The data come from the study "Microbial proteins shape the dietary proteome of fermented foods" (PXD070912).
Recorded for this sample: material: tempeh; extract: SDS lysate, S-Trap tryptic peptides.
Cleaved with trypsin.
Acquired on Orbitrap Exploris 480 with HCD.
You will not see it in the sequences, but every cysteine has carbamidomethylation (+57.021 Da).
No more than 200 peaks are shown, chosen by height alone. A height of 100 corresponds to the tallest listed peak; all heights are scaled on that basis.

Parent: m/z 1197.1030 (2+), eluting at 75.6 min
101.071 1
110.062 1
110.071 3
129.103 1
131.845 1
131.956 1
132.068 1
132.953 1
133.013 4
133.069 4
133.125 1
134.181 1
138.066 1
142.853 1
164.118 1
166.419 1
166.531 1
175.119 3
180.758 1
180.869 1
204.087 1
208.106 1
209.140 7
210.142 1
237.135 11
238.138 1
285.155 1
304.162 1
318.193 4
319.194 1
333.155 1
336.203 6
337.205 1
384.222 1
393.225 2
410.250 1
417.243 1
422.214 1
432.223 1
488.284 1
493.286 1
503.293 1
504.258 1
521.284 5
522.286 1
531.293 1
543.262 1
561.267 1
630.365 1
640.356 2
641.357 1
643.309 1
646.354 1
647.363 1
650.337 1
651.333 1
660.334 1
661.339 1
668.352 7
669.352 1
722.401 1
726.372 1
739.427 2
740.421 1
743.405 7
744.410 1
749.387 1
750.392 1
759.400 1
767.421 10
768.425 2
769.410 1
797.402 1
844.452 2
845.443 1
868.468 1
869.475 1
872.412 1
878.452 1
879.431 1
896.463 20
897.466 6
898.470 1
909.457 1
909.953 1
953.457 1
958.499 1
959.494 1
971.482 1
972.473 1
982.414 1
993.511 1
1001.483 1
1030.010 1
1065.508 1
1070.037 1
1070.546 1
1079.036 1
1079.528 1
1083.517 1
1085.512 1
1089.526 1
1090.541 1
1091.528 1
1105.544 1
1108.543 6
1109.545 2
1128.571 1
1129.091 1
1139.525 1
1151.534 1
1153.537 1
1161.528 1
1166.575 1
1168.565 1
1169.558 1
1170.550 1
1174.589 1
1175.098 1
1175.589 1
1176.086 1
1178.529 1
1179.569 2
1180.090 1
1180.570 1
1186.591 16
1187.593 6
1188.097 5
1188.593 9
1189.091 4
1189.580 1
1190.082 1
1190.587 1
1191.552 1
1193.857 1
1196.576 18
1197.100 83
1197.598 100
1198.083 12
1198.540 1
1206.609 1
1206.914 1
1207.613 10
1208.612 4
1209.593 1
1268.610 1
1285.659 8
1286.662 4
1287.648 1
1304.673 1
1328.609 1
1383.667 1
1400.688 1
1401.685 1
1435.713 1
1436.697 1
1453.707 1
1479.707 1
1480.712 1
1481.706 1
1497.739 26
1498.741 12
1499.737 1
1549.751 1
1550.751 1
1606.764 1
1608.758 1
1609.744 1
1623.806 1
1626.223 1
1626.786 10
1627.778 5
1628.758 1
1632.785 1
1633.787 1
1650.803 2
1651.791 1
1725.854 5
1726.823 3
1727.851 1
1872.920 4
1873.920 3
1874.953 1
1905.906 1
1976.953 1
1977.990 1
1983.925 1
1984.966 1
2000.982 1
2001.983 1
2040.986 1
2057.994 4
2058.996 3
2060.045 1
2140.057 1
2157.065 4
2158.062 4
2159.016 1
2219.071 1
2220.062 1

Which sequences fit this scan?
{"HVVGQFVEPDVPMNTPGTALER": "99%"}

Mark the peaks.
y1 at 175.119 | y2 at 304.162 | y3 at 417.243 | y4 at 488.284 | y6 at 646.354 | y7 at 743.405 | y8 at 844.452 | y9 at 958.499 | y11 at 1186.591 | y12 at 1285.659 | y13 at 1400.688 | y14 at 1497.739 | y15 at 1626.786 | y16 at 1725.854 | y17 at 1872.920 | y18 at 2000.982 | y19 at 2057.994 | y20 at 2157.065 | y20 2+ at 1079.036 | y21 2+ at 1128.571 | b2 at 237.135 | b3 at 336.203 | b4 at 393.225 | b5 at 521.284 | b6 at 668.352 | b7 at 767.421 | b8 at 896.463 | b9 at 993.511 | b10 at 1108.543 | b11 at 1207.613 | b12 at 1304.673 | b13 at 1435.713 | b14 at 1549.751 | b15 at 1650.803 | b18 at 1905.906 | b18 2+ at 953.457 | b19 at 1976.953 | b21 at 2219.071 | y7-NH3 at 726.372 | y11-NH3 at 1169.558 | y13-NH3 at 1383.667 | y14-NH3 at 1480.712 | y15-H2O at 1608.758 | y19-NH3 at 2040.986 | y20-NH3 at 2140.057 | y20-H2O 2+ at 1070.037 | b3-H2O at 318.193 | b5-NH3 at 504.258 | b6-H2O at 650.337 | b8-H2O at 878.452 | b8-NH3 at 879.431 | b12-NH3 at 1287.648 | b15-H2O at 1632.785 | a2 at 209.140 | a5 at 493.286 | a6 at 640.356 | a7 at 739.427 | a8 at 868.468 | precursor-NH3 2+ at 1188.593 | precursor 2+ at 1197.100 | int. VGQ at 285.155 | int. GQF at 333.155 | int. VVGQ at 384.222 | int. VGQF at 432.223 | imm Q at 101.071 | imm H at 110.071 | a2 13C at 210.142 | b2 13C at 238.138 | b3-H2O 13C at 319.194 | b3 13C at 337.205 | b5 13C at 522.286 | a6 13C at 641.357 | y6 13C at 647.363 | b6 13C at 669.352 | y7 13C at 744.410 | b7 13C at 768.425 | a8 13C at 869.475 | b8 13C at 897.466 | b8 13C2 at 898.470 | y9 13C at 959.494 | y20-H2O 2+ 13C at 1070.546 | y20 2+ 13C at 1079.528 | b10 13C at 1109.545 | y11 13C at 1187.593 | precursor-NH3 2+ 13C at 1189.091 | precursor 2+ 13C at 1197.598 | b11 13C at 1208.612 | y12 13C at 1286.662 | y13 13C at 1401.685 | y14-NH3 13C at 1481.706 | y14 13C at 1498.741 | y14 13C2 at 1499.737 | b14 13C at 1550.751 | y15 13C at 1627.778 | b15-H2O 13C at 1633.787 | y17 13C at 1873.920 | y18 13C at 2001.983 | y19 13C at 2058.996 | y20 13C at 2158.062 | b21 13C at 2220.062

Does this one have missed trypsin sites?
It has none.

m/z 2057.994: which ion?
The peak at m/z 2057.994 comes from y19, that is, the last 19 residues (GQFVEPDVPMNTPGTALER), charge 1+.